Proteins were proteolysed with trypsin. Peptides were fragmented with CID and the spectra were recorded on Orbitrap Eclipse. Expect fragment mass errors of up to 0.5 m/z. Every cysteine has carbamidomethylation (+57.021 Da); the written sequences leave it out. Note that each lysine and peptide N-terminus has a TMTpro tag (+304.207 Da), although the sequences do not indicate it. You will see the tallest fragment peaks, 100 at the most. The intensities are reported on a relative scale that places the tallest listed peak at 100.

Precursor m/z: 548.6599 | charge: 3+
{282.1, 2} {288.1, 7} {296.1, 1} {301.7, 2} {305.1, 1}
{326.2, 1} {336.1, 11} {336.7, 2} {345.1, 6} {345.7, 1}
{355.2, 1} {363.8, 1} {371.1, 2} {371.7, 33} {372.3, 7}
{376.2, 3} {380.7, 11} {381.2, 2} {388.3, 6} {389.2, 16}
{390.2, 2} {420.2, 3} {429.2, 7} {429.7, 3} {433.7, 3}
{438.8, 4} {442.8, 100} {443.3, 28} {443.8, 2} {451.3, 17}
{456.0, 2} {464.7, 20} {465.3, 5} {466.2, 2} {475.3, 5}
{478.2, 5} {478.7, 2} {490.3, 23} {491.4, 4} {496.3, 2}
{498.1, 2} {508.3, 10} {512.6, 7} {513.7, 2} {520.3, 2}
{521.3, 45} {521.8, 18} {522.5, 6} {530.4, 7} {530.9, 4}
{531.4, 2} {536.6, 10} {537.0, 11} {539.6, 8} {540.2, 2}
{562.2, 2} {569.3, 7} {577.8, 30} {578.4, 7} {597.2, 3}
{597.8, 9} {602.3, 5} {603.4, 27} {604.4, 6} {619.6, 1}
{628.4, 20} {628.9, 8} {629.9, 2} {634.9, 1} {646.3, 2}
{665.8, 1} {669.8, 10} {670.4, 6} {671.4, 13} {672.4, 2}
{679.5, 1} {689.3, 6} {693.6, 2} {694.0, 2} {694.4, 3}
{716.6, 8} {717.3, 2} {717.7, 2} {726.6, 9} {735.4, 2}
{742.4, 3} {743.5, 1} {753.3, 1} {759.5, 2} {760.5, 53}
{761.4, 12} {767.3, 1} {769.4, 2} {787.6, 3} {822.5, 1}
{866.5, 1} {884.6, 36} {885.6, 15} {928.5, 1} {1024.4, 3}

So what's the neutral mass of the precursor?
1642.958 Da, which is the difference m/z − 1.00728 multiplied by 3.

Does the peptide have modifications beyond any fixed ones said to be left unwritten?
No.

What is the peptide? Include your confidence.
APESAPALITTLR
Confidence: firm, 99%

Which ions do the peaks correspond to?
442.8  y8 2+
760.5  b5
521.3  b8 2+
884.6  y8
577.8  b9 2+
603.4  y5
490.3  y4
464.7  b7 2+
628.4  b10 2+
389.2  y3
885.6  y8 isotope
671.4  b4-H2O
761.4  b5 isotope
669.8  b11-H2O 2+
726.6  b12-H2O 2+
716.6  y6
372.3  y3-NH3
288.1  y2
604.4  y5 isotope
689.3  b4
602.3  b3
491.4  y4 isotope
376.2  b1
742.4  b5-H2O
787.6  y7
672.4  b4-H2O isotope
390.2  y3 isotope
743.5  b5-H2O isotope

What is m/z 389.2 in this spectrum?
The peak at m/z 389.2 is the ion y3, which here means the last 3 residues (TLR), charge 1+.

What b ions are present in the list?
b1, b3, b4, b5, b7, b8, b9 and b10.

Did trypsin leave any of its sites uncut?
No missed sites.